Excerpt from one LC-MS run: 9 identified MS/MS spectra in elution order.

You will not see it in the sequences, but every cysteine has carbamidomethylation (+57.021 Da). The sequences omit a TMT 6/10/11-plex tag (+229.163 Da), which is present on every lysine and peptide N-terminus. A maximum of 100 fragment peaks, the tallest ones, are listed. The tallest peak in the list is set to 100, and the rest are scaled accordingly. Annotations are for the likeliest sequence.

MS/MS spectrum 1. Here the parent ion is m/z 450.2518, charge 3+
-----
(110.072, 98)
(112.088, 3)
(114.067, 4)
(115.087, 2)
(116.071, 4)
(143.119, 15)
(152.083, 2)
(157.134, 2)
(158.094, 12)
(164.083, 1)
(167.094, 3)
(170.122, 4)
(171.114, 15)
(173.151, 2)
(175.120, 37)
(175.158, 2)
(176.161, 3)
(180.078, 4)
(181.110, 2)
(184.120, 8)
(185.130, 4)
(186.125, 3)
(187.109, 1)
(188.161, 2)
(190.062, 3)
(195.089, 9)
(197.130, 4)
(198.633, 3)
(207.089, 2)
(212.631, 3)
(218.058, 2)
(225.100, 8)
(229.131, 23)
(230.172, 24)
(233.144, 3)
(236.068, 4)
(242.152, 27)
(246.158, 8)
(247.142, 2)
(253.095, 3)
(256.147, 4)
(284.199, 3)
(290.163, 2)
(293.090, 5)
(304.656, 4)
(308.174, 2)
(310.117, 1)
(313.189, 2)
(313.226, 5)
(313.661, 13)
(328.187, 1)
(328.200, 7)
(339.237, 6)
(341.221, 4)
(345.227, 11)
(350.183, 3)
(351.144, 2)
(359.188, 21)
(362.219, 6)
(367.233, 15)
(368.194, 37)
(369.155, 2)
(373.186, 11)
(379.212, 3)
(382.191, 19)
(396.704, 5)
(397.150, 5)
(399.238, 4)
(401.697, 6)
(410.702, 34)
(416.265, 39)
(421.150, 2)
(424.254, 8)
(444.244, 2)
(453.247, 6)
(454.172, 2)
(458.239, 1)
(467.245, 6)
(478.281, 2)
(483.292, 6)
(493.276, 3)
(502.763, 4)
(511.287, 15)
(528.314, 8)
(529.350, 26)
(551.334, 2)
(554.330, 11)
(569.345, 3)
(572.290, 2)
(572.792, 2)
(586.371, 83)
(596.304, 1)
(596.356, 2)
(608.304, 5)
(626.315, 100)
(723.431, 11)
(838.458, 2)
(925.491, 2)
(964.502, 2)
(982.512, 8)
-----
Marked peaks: y(1) at 175.120, y(2) at 246.158, y(3) at 345.227, y(4) at 416.265, y(5) at 529.350, y(6) at 586.371, y(7) at 723.431, y(7)^2 at 362.219, y(8) at 838.458, y(9) at 925.491, y(10) at 982.512, b(1) at 367.233, b(1)^2 at 184.120, b(2) at 424.254, b(2)^2 at 212.631, b(3) at 511.287, b(3)^2 at 256.147, b(4) at 626.315, b(4)^2 at 313.661, b(5)^2 at 382.191, b(6)^2 at 410.702, b(7)^2 at 467.245, b(8)^2 at 502.763, y(1)-17 at 158.094, y(2)-17 at 229.131, y(3)-17 at 328.200, y(4)-17 at 399.238, y(6)-17 at 569.345, y(10)-18 at 964.502, b(3)-18 at 493.276, b(3)-18^2 at 247.142, b(4)-18 at 608.304, b(4)-18^2 at 304.656, b(5)-18^2 at 373.186, b(6)-18^2 at 401.697, b(7)-18^2 at 458.239, a(1) at 339.237, a(3) at 483.292, p-18^3 at 444.244, internal GL-28 at 143.119, internal LA-28 at 157.134, internal HG-28 at 167.094, internal GL at 171.114, internal LA at 185.130, internal HG at 195.089, internal DH-28 at 225.100, internal GLA at 242.152, internal DH at 253.095, internal LAV at 284.199, internal HGL at 308.174, internal DHG at 310.117, internal GLAV at 341.221, internal HGLA at 379.212, internal GSDH at 397.150, imm(H) at 110.072, imm(R-17) at 112.088, whole tag at 230.172
Putative peptide: HGSDHGLAVAR (confidence 0.99)

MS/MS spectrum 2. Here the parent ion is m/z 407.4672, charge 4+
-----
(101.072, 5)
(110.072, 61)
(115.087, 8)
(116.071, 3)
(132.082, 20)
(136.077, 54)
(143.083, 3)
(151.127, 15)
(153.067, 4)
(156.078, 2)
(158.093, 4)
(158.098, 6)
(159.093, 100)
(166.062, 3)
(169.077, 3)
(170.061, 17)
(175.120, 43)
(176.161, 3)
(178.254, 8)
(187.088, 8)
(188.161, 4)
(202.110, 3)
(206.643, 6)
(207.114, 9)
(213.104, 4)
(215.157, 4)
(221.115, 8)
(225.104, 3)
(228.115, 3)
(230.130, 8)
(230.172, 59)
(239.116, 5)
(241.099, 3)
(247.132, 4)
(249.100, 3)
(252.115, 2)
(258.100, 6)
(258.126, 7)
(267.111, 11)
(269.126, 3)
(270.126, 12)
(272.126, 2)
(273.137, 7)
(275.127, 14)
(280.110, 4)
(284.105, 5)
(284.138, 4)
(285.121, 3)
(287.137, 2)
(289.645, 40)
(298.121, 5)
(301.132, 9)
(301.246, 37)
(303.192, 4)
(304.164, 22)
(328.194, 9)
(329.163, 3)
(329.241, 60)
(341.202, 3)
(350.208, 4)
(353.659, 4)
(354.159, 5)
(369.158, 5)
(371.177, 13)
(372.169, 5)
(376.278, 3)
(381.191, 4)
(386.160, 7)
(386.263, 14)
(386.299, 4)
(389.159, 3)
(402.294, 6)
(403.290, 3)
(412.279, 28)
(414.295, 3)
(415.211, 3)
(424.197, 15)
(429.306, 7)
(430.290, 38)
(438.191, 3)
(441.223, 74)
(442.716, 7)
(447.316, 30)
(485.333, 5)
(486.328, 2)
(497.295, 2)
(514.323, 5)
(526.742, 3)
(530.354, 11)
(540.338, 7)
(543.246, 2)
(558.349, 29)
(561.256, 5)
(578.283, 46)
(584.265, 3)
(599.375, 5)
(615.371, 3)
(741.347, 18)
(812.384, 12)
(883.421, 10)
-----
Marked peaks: y(1) at 175.120, y(2) at 304.164, y(3) at 441.223, y(3)^2 at 221.115, y(4) at 578.283, y(4)^2 at 289.645, y(5) at 741.347, y(5)^2 at 371.177, y(6) at 812.384, y(7) at 883.421, b(1) at 329.241, b(2) at 430.290, b(3) at 558.349, y(1)-17 at 158.093, y(2)-17 at 287.137, y(3)-17 at 424.197, y(4)-17 at 561.256, y(8)-17^2 at 526.742, b(2)-18 at 412.279, b(3)-18 at 540.338, a(1) at 301.246, a(2) at 402.294, a(3) at 530.354, internal AA-28 at 115.087, internal AA at 143.083, internal WA-28 at 230.130, internal HE-28 at 239.116, internal HH-28 at 247.132, internal HE-18 at 249.100, internal WA at 258.126, internal HE at 267.111, internal YH-28 at 273.137, internal HH at 275.127, internal YH at 301.132, internal WAA at 329.163, internal AYH at 372.169, internal YHH at 438.191, imm(Q) at 101.072, imm(H) at 110.072, imm(Y) at 136.077, imm(W) at 159.093, whole tag at 230.172
Putative peptide: VTQWAAYHHER (confidence 0.99)

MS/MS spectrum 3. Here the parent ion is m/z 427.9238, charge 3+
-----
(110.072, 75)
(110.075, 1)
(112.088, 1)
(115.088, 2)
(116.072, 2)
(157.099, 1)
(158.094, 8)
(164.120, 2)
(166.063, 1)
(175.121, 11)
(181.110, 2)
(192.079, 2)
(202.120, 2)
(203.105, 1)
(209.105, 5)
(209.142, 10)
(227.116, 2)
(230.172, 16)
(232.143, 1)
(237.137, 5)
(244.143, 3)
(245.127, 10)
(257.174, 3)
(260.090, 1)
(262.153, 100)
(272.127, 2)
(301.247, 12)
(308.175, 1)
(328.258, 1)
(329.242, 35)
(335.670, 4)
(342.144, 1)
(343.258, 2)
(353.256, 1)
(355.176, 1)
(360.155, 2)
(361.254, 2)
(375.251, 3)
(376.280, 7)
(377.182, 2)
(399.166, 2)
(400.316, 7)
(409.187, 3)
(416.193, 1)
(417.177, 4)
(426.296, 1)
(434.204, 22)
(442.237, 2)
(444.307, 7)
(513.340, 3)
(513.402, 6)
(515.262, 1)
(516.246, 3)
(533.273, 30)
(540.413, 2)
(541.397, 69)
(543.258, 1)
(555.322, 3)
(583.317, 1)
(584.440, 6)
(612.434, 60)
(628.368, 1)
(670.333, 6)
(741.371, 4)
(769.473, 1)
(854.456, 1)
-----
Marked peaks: y(1) at 175.121, y(2) at 262.153, y(3) at 377.182, y(4) at 434.204, y(5) at 533.273, y(6) at 670.333, y(6)^2 at 335.670, y(7) at 741.371, y(8) at 854.456, b(1) at 329.242, b(3) at 541.397, b(4) at 612.434, b(5)^2 at 375.251, y(1)-17 at 158.094, y(2)-18 at 244.143, y(2)-17 at 245.127, y(3)-17 at 360.155, y(4)-18 at 416.193, y(4)-17 at 417.177, y(5)-18 at 515.262, y(5)-17 at 516.246, a(1) at 301.247, a(2) at 400.316, a(3) at 513.402, a(4) at 584.440, internal VG at 157.099, internal AH-28 at 181.110, internal AH at 209.105, internal HV-28 at 209.142, internal HV at 237.137, internal GDS at 260.090, internal VGD at 272.127, internal AHV at 308.175, internal HVGD at 409.187, imm(H) at 110.072, imm(R-17) at 112.088, whole tag at 230.172
Putative peptide: VVLAHVGDSR (confidence 0.99)

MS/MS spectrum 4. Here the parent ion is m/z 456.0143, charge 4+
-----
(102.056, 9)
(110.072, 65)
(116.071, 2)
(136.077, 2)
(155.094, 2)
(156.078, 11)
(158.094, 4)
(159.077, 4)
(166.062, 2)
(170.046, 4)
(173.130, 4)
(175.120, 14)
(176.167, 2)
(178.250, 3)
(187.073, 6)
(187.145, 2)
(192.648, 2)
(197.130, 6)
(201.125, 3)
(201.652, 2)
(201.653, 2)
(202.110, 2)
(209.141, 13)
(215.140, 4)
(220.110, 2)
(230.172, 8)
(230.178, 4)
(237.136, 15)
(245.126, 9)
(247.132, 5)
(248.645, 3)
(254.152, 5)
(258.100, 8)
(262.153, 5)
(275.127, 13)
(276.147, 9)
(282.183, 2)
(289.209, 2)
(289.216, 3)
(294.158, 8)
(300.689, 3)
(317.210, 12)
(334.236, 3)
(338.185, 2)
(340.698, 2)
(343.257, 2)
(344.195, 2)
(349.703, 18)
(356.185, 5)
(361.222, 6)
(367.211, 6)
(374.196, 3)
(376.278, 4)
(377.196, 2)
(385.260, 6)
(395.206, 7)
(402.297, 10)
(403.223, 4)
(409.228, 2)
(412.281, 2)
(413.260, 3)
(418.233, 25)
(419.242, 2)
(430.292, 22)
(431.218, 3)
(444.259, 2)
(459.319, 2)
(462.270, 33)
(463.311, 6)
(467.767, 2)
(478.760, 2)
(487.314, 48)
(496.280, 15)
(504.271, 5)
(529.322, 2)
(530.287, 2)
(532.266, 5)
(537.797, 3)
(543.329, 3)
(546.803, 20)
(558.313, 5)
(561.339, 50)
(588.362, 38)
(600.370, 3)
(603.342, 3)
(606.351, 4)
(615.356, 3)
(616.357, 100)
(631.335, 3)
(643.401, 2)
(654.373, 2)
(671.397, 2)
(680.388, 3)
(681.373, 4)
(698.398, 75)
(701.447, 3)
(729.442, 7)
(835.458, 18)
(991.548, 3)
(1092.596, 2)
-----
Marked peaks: y(1) at 175.120, y(2) at 262.153, y(3) at 361.222, y(4) at 462.270, y(5) at 561.339, y(6) at 698.398, y(6)^2 at 349.703, y(7) at 835.458, y(7)^2 at 418.233, y(8)^2 at 467.767, y(9) at 991.548, y(9)^2 at 496.280, y(10) at 1092.596, y(10)^2 at 546.803, y(11)^2 at 603.342, b(2) at 430.292, b(3) at 487.314, b(4) at 616.357, b(5) at 729.442, b(11)^2 at 680.388, y(1)-17 at 158.094, y(2)-17 at 245.126, y(3)-17 at 344.195, y(4)-18 at 444.259, y(5)-18 at 543.329, y(6)-17 at 681.373, y(6)-18^2 at 340.698, y(7)-18^2 at 409.228, y(10)-18^2 at 537.797, b(2)-18 at 412.281, a(1) at 289.209, a(2) at 402.297, a(3) at 459.319, a(4) at 588.362, a(5) at 701.447, internal TG at 159.077, internal VT-28 at 173.130, internal GE at 187.073, internal IT-28 at 187.145, internal IT-18 at 197.130, internal VT at 201.125, internal VH-28 at 209.141, internal IT at 215.140, internal VH at 237.136, internal HH-28 at 247.132, internal HH at 275.127, internal GVH at 294.158, internal HVT at 338.185, internal VHH at 374.196, internal TGVH at 395.206, internal GVHH at 431.218, imm(E) at 102.056, imm(H) at 110.072, whole tag at 230.172
Putative peptide: SIGEITGVHHVTVSR (confidence 0.99)

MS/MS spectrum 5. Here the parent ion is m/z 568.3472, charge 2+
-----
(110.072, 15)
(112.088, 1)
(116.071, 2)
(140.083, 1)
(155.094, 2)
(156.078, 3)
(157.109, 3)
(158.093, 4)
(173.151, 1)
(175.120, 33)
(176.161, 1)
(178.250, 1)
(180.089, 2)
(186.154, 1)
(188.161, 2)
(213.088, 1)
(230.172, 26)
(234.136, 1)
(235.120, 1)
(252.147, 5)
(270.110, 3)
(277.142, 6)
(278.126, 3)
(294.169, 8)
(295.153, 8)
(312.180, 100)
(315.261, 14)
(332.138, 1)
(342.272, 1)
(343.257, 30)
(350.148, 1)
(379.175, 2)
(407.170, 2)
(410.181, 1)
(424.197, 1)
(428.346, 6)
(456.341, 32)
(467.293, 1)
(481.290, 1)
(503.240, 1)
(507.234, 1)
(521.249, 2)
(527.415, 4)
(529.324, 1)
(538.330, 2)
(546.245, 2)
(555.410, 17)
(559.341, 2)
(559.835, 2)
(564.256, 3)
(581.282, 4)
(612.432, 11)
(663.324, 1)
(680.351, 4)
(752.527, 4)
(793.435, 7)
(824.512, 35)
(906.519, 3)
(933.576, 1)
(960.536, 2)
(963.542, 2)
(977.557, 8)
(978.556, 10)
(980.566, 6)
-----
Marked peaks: y(1) at 175.120, y(2) at 312.180, y(5) at 581.282, y(6) at 680.351, y(7) at 793.435, b(1) at 343.257, b(2) at 456.341, b(3) at 555.410, b(4) at 612.432, b(6) at 824.512, b(7)^2 at 481.290, y(1)-18 at 157.109, y(1)-17 at 158.093, y(2)-18 at 294.169, y(2)-17 at 295.153, y(3)-17 at 410.181, y(4)-17 at 507.234, y(5)-17 at 564.256, y(6)-17 at 663.324, a(1) at 315.261, a(2) at 428.346, a(3) at 527.415, p-18^2 at 559.341, p-17^2 at 559.835, internal PD at 213.088, internal GPD at 270.110, internal PDH at 350.148, internal GPDH at 407.170, imm(H) at 110.072, imm(R-17) at 112.088, whole tag at 230.172
Putative peptide: LLVGPDHR (confidence 0.99)

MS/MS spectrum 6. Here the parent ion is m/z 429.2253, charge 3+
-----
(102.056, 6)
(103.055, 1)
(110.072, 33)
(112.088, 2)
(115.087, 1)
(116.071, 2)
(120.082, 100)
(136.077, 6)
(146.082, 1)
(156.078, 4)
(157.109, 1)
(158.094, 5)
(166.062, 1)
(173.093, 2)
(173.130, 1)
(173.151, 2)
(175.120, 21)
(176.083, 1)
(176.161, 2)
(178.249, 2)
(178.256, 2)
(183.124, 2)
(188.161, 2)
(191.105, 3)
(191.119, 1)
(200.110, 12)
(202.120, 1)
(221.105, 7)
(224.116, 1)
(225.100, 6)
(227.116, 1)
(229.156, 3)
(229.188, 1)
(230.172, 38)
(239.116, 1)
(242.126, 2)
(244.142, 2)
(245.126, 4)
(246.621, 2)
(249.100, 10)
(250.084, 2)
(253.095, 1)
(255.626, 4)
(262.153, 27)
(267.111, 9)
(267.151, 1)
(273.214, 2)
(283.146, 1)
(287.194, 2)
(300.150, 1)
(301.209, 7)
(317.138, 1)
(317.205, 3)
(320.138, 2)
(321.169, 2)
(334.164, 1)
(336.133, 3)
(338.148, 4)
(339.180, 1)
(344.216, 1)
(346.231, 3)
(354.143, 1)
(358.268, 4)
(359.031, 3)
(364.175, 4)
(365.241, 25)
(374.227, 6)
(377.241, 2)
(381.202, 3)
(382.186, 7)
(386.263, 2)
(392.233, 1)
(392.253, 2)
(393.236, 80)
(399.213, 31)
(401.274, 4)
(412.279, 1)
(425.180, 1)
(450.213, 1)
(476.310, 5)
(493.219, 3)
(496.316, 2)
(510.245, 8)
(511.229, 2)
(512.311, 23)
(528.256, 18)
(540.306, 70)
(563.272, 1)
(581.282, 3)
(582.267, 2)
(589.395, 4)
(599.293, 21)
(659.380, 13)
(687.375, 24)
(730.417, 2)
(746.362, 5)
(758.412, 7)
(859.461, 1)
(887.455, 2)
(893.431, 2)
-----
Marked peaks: y(1) at 175.120, y(2) at 262.153, y(3) at 399.213, y(3)^2 at 200.110, y(4) at 528.256, y(5) at 599.293, y(5)^2 at 300.150, y(6) at 746.362, y(7) at 893.431, b(1) at 393.236, b(2) at 540.306, b(3) at 687.375, b(4) at 758.412, b(5) at 887.455, y(1)-18 at 157.109, y(1)-17 at 158.094, y(2)-18 at 244.142, y(2)-17 at 245.126, y(3)-18 at 381.202, y(3)-17 at 382.186, y(3)-18^2 at 191.105, y(4)-18 at 510.245, y(4)-17 at 511.229, y(4)-18^2 at 255.626, y(5)-18 at 581.282, y(5)-17 at 582.267, a(1) at 365.241, a(2) at 512.311, a(3) at 659.380, a(4) at 730.417, a(5) at 859.461, internal HS at 225.100, internal EH-28 at 239.116, internal EH-18 at 249.100, internal EH at 267.111, internal AEH-18 at 320.138, internal EHS-18 at 336.133, internal AEH at 338.148, internal EHS at 354.143, internal AEHS at 425.180, imm(E) at 102.056, imm(H) at 110.072, imm(R-17) at 112.088, imm(F) at 120.082, imm(Y) at 136.077, whole tag at 230.172
Putative peptide: YFFAEHSR (confidence 0.99)

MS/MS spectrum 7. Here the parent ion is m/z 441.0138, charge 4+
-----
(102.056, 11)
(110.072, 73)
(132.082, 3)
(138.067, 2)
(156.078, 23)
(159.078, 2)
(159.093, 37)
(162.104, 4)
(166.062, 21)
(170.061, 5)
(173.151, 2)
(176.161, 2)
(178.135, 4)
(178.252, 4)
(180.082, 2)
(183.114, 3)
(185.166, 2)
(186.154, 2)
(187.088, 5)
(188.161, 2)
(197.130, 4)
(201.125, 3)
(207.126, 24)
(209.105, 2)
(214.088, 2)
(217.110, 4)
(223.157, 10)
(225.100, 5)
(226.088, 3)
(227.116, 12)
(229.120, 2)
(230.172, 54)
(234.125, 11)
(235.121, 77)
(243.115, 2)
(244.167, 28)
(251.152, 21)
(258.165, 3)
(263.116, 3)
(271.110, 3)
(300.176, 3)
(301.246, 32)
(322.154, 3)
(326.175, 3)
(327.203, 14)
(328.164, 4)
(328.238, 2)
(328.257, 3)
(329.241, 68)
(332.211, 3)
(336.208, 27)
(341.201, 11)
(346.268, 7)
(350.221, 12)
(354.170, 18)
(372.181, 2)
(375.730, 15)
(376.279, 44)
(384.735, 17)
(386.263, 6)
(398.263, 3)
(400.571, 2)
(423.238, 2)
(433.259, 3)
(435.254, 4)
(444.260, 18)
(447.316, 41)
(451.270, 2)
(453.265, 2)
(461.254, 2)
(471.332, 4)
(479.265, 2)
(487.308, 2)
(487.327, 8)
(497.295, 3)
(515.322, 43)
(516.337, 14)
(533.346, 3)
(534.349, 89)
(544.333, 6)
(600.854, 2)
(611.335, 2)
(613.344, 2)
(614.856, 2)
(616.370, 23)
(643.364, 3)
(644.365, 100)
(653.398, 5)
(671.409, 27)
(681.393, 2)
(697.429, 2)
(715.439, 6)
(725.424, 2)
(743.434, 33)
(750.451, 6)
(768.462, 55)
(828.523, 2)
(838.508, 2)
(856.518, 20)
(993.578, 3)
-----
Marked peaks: y(1) at 376.279, y(2) at 447.316, y(3) at 534.349, y(4) at 671.409, y(4)^2 at 336.208, y(5) at 768.462, y(5)^2 at 384.735, y(6)^2 at 453.265, b(1) at 329.241, b(2) at 515.322, b(3) at 644.365, b(4) at 743.434, b(5) at 856.518, b(6) at 993.578, b(6)^2 at 497.295, y(3)-18 at 516.337, y(4)-18 at 653.398, y(4)-18^2 at 327.203, y(5)-18 at 750.451, y(5)-18^2 at 375.730, y(6)-18^2 at 444.260, y(9)-18^2 at 614.856, b(4)-18 at 725.424, b(5)-18 at 838.508, a(1) at 301.246, a(2) at 487.327, a(3) at 616.370, a(4) at 715.439, a(5) at 828.523, internal SA at 159.078, internal EV-28 at 201.125, internal HP-28 at 207.126, internal LH-28 at 223.157, internal HS at 225.100, internal EV at 229.120, internal HP at 235.121, internal LH at 251.152, internal PHS at 322.154, internal VLH at 350.221, internal HPH at 372.181, internal EVLH at 479.265, imm(E) at 102.056, imm(H) at 110.072, imm(W) at 159.093, whole tag at 230.172
Putative peptide: VWEVLHPHSAK (confidence 0.99)

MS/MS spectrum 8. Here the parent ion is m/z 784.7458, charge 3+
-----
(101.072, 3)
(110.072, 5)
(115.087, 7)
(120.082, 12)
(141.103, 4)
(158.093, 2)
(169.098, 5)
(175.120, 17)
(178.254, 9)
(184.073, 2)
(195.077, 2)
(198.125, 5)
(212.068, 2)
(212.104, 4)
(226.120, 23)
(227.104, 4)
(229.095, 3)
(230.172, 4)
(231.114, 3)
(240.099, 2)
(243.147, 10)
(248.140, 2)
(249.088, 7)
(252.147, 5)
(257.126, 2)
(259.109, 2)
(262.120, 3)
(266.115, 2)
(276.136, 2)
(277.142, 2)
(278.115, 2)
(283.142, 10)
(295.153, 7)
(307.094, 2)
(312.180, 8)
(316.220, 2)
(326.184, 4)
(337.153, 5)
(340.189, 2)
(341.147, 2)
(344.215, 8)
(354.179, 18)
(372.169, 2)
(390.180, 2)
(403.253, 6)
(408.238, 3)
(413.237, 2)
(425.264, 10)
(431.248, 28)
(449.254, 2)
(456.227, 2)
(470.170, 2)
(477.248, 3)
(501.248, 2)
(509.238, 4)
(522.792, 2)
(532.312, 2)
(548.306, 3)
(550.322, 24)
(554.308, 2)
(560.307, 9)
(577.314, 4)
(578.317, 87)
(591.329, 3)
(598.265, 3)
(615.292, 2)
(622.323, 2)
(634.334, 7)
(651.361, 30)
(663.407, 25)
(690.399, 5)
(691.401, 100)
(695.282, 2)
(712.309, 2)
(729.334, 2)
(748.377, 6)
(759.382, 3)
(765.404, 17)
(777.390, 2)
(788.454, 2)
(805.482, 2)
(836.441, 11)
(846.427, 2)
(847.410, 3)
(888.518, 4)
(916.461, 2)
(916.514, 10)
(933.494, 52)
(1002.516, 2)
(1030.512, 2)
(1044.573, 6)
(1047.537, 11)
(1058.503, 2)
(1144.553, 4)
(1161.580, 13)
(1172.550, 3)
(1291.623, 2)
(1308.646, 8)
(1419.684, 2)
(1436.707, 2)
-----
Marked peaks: y(1) at 175.120, y(2) at 312.180, y(3) at 425.264, y(4) at 554.308, y(5) at 651.361, y(5)^2 at 326.184, y(6) at 765.404, y(7) at 836.441, y(8) at 933.494, y(9) at 1047.537, y(10) at 1161.580, y(11) at 1308.646, y(12) at 1436.707, b(1) at 344.215, b(2) at 431.248, b(3) at 578.317, b(4) at 691.401, b(5) at 788.454, b(6) at 916.514, b(7) at 1044.573, y(1)-17 at 158.093, y(2)-17 at 295.153, y(3)-17 at 408.238, y(5)-17 at 634.334, y(6)-17 at 748.377, y(8)-17 at 916.461, y(9)-17 at 1030.512, y(10)-17 at 1144.553, y(11)-17 at 1291.623, y(12)-17 at 1419.684, b(2)-18 at 413.237, b(3)-18 at 560.307, a(1) at 316.220, a(2) at 403.253, a(3) at 550.322, a(4) at 663.407, a(6) at 888.518, internal PA-28 at 141.103, internal PA at 169.098, internal PQ-28 at 198.125, internal NP at 212.104, internal PQ at 226.120, internal PE at 227.104, internal NN at 229.095, internal QF-28 at 248.140, internal QQ at 257.126, internal FN at 262.120, internal QF at 276.136, internal NPA at 283.142, internal PEI at 340.189, internal NPE at 341.147, internal PQQ at 354.179, internal QFN at 390.180, internal PEIH at 477.248, internal PQQF at 501.248, internal PANPE at 509.238, internal PQQFN at 615.292, internal PANPEI at 622.323, internal PQQFNN at 729.334, imm(Q) at 101.072, imm(H) at 110.072, imm(F) at 120.082, whole tag at 230.172
Putative peptide: NSFIPQQFNNPANPEIHR (confidence 0.99)

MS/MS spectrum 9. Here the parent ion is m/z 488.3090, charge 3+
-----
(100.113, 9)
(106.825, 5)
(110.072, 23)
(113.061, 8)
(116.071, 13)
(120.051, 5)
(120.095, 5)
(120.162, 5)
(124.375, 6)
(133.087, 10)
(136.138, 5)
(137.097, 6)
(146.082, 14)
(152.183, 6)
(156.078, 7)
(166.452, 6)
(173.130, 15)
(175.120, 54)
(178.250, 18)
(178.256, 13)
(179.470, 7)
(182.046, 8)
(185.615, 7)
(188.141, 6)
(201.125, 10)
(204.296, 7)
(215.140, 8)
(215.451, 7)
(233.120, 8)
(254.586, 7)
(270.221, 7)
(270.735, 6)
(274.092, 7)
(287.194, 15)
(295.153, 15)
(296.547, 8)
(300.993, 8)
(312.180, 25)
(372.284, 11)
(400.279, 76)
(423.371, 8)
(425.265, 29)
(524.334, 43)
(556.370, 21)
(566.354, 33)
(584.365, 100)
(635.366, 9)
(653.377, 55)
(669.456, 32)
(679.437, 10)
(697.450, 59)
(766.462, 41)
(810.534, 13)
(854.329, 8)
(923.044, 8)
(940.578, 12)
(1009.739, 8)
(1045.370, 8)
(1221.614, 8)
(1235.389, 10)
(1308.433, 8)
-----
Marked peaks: y(1) at 175.120, y(2) at 312.180, y(3) at 425.265, y(4) at 524.334, y(5) at 653.377, y(6) at 766.462, b(1) at 287.194, b(2) at 400.279, b(4) at 584.365, b(5) at 697.450, b(6) at 810.534, y(2)-17 at 295.153, y(5)-18 at 635.366, b(4)-18 at 566.354, b(5)-18 at 679.437, a(2) at 372.284, a(4) at 556.370, a(5) at 669.456, internal SL-28 at 173.130, internal SL at 201.125, imm(H) at 110.072
Putative peptide: GLPSLLEVLHR (confidence 0.99)

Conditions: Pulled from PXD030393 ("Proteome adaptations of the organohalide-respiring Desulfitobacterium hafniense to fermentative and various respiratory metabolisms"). Taxonomy: Desulfitobacterium hafniense DCB-2. Conditions of this sample: strain: DCB-2; material: cells; extract: OFF-Gel peptide fraction; fraction: 10. Digested with trypsin. Recorded with HCD fragmentation (instrument: Orbitrap Fusion Lumos).